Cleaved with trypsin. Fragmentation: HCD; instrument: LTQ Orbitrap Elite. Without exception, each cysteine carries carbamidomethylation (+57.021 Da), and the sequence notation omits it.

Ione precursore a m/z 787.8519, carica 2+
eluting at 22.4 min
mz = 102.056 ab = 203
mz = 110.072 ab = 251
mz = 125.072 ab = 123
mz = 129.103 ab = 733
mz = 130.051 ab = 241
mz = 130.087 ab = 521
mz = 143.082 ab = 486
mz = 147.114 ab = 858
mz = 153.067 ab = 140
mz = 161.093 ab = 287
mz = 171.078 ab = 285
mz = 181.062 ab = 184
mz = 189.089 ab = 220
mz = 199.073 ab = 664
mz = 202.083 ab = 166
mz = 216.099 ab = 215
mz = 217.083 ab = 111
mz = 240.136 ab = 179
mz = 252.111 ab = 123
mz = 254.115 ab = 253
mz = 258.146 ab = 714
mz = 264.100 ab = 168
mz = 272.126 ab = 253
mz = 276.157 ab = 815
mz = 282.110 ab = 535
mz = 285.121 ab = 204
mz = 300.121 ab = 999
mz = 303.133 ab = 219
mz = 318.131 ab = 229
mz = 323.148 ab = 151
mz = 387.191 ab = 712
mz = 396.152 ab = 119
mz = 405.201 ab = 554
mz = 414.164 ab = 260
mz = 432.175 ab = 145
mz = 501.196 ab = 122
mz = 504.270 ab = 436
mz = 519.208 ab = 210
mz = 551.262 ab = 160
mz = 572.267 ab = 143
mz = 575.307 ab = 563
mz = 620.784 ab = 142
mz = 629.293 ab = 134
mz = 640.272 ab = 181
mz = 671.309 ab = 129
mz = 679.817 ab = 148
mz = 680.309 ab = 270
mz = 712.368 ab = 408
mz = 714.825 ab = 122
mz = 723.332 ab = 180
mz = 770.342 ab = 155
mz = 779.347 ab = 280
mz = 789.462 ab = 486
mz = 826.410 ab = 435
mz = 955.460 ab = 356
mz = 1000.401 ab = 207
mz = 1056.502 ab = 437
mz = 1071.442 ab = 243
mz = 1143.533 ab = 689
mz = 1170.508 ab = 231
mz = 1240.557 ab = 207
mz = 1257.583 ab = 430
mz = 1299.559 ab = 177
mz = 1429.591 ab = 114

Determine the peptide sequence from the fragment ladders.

Precursor: m/z 787.8519; charge: 2+; neutral mass: 1573.689 Da.

y ladder, read from the C-terminal end, beginning with water plus a proton (19.018):
y1 147.114: +128.096 = K
y2 276.157: +129.043 = E
y3 405.201: +129.044 = E
y4 504.270: +99.069 = V
y5 575.307: +71.037 = A
y6 712.368: +137.061 = H
y7 826.410: +114.042 = N
y8 955.460: +129.050 = E
y9 1056.502: +101.042 = T
y10 1143.533: +87.031 = S
y11 1257.583: +114.050 = N
Subtract the last y ion from the whole peptide (MH+): 317.11 = a gap that could be M + W

b series, read from the N-terminus, starting from a proton (1.007):
b1 130.051: +129.044 = a mass that would fit E
b2 217.083: +87.032 = S
b3 318.131: +101.048 = T
b4 432.175: +114.044 = N
b5 519.208: +87.033 = S
b(n) 1000.401: +481.193 = residues left unassigned
b(n) 1071.442: +71.041 = A
b(n) 1170.508: +99.066 = V
b(n) 1299.559: +129.051 = E
From the final b ion to the full peptide (MH+, water subtracted): 257.13 = a gap that could be A + W, or E + K

Combined: <129.044>STNSTENHAVEEK. These steps give only the mass of each gap.

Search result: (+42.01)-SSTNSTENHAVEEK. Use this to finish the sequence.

129.044 Da is (+42.01)-S, whose residues add up to 129.043.
Calculated mass 1573.686 Da; observed 1573.689 Da.

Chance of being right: 99%
Fragment assignments:
147.114 y1
276.157 y2
405.201 y3
504.270 y4
575.307 y5
712.368 y6
826.410 y7
955.460 y8
1056.502 y9
1143.533 y10
572.267 y10^2
1257.583 y11
629.293 y11^2
679.817 y12^2
723.332 y13^2
130.051 b1
217.083 b2
318.131 b3
432.175 b4
519.208 b5
1000.401 b9
1071.442 b10
1170.508 b11
1299.559 b12
129.103 y1-18
130.087 y1-17
258.146 y2-18
387.191 y3-18
1240.557 y11-17
620.784 y11-17^2
671.309 y12-17^2
714.825 y13-17^2
199.073 b2-18
300.121 b3-18
414.164 b4-18
501.196 b5-18
102.056 a1
189.089 a2
779.347 prec-17^2
202.083 int(NS)
216.099 int(TN)
252.111 int(NH)
285.121 int(STN-18)
303.133 int(STN)
323.148 int(NHA)
110.072 immonium H